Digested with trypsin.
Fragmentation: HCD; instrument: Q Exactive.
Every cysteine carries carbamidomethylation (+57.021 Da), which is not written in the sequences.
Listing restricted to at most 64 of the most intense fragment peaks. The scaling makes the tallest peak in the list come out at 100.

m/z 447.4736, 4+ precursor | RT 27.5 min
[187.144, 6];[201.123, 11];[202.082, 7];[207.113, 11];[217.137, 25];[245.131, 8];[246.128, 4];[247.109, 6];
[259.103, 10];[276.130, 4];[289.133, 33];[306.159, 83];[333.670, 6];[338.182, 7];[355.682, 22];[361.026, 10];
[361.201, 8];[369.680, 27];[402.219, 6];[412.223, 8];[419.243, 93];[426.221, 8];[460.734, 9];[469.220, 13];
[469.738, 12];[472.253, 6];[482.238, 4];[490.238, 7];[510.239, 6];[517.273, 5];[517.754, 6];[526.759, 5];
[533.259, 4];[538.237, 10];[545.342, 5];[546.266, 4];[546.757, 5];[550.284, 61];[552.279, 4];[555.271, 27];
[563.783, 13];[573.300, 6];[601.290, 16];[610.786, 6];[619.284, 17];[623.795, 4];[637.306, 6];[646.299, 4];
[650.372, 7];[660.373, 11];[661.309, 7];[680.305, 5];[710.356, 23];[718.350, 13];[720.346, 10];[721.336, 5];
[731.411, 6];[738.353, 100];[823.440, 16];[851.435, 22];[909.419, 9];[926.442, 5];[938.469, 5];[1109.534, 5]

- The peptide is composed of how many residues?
  A total of 15 residues.

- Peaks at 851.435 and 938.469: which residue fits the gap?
  That is a gap of 87.034, so it matches serine (S) (residue mass 87.032).

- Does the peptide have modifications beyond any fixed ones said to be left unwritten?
  Nope.

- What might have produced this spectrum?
  TVDREHISNGQMIMR [99%]

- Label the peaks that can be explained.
  201.123 (b2), 202.082 (int. SN), 217.137 (int. MI-CO), 245.131 (int. MI), 259.103 (int. SNG), 289.133 (y2-NH3), 306.159 (y2), 338.182 (int. HIS), 369.680 (b6²⁺), 402.219 (y3-NH3), 419.243 (y3), 426.221 (b7²⁺), 460.734 (b8-H2O²⁺), 469.738 (b8²⁺), 472.253 (b4), 517.754 (b9-H2O²⁺), 526.759 (b9²⁺), 533.259 (y4-NH3), 538.237 (int. DREH), 546.266 (b10-H2O²⁺), 546.757 (b10-NH3²⁺), 550.284 (y4), 555.271 (b10²⁺), 573.300 (a5), 601.290 (b5), 610.786 (b11-NH3²⁺), 661.309 (y5-NH3), 710.356 (a6), 720.346 (b6-H2O), 738.353 (b6), 823.440 (a7), 851.435 (b7), 938.469 (b8), 1109.534 (b10)

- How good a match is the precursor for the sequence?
  Against the calculated m/z of 447.4726, the error is +2.2 ppm.

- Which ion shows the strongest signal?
  m/z 738.353 = b6; the first 6 residues (TVDREH), charge 1+.

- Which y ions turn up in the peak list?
  y2, y3 and y4.

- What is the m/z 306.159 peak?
  The signal at m/z 306.159 corresponds to y2, namely the last 2 residues (MR), charge 1+.